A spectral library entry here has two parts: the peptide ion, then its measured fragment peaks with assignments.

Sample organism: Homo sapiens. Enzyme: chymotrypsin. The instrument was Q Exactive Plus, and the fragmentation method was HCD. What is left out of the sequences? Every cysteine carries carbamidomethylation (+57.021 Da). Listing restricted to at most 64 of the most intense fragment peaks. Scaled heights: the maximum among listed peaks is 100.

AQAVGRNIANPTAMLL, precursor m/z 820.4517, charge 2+
104.053	7	immonium M
110.617	6	?
120.081	7	?
129.102	13	?
136.075	5	?
171.112	6	AV internal
181.097	25	PT-H2O internal
183.075	5	b2-NH3
185.164	11	?
199.107	8	PT internal
200.103	18	b2
203.084	7	AM internal
210.025	5	?
217.136	17	ML-CO internal
227.102	5	?
245.131	17	ML internal
245.185	21	y2
252.134	21	PTA-H2O internal
263.139	12	?
270.144	18	PTA internal
271.140	13	b3
295.139	12	?
316.167	5	AML internal
326.169	5	?
366.177	5	?
373.190	7	?
401.184	16	PTAM internal
457.266	7	?
489.759	10	b10-NH3(2+)
498.271	21	b10(2+)
514.267	10	PTAML internal
566.811	6	?
574.315	5	?
574.810	7	?
579.804	15	?
583.318	6	?
588.317	57	b12-H2O(2+)
597.322	18	b12(2+)
598.276	7	?
609.839	7	?
610.336	8	?
615.322	21	?
623.836	56	b13-H2O(2+)
626.338	6	?
632.840	31	b13(2+)
645.364	15	y6
689.851	5	b14-NH3(2+)
697.374	5	b7
698.362	11	b14(2+)
796.443	6	?
810.458	12	b8
881.493	33	b9
924.504	6	?
967.541	8	a10
976.535	6	?
978.507	7	b10-NH3
995.535	100	b10
1193.635	8	b12
1236.681	7	a13
1264.675	22	b13
1270.694	5	y12
1367.723	5	a14
1378.607	7	?
1395.717	17	b14
Certainty: secure, 99%

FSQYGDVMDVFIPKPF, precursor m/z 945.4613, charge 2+
101.071	33	immonium Q
120.081	26	immonium F
129.102	18	?
136.076	4	immonium Y
207.113	5	a2
211.144	2	IP internal
216.098	8	SQ internal
217.098	4	b2-H2O
226.155	62	PK internal
227.103	3	?
228.134	3	?
235.108	4	b2
245.129	2	y2-H2O
247.108	3	?
254.150	2	?
263.139	100	y2
292.129	3	QY internal
336.118	3	YGD internal
339.239	6	IPK internal
345.156	16	b3-H2O
346.142	4	b3-NH3
362.173	3	DVF internal
363.167	12	b3
374.173	4	?
391.235	8	y3
447.151	4	?
464.177	2	QYGD internal
473.239	3	?
488.287	56	y4
493.213	3	MDVF internal
498.231	3	?
526.227	3	b4
533.199	2	?
546.218	4	?
563.250	2	?
601.373	11	y5
604.340	3	?
606.296	3	?
617.253	2	?
632.262	3	?
663.236	2	?
680.267	3	b6-H2O
681.254	4	b6-NH3
698.276	3	b6
748.440	6	y6
752.329	2	?
764.324	5	?
779.334	3	b7-H2O
780.324	3	b7-NH3
789.780	3	?
790.111	2	?
797.354	4	b7
847.514	2	y7
877.408	3	?
910.378	2	b8-H2O
927.389	3	?
962.538	5	y8
1040.467	2	?
1093.577	7	y9
1192.638	4	y10
1307.676	2	y11
1364.694	9	y12
1366.721	2	?
1527.757	6	y13
Certainty: secure, 99%